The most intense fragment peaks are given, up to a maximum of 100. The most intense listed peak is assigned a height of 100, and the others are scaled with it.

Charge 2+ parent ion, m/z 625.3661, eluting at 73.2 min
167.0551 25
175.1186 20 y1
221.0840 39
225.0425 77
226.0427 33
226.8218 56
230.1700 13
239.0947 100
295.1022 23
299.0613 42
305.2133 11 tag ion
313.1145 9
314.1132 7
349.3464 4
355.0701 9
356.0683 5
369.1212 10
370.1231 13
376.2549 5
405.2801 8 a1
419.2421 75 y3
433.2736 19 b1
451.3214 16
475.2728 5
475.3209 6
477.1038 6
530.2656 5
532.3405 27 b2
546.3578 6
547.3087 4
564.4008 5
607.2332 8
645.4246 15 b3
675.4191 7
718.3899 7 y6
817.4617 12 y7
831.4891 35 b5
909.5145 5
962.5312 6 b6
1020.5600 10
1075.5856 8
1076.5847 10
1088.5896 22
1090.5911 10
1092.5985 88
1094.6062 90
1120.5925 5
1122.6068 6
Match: (+304.21)-QVIADMLR
Match probability: 0.99
Modifications: a TMTpro tag on the N-terminus | Chemical formula: C48[13C]7H97N13[15N]2O15S | Theoretical neutral mass: 1248.7185 Da | Cleavages seen: 6 of 7 | Neutral mass: 1248.718 Da | Stretches of unproven order: A4-D5

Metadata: Enzyme used for proteolysis: trypsin. The data come from Orbitrap Fusion Lumos.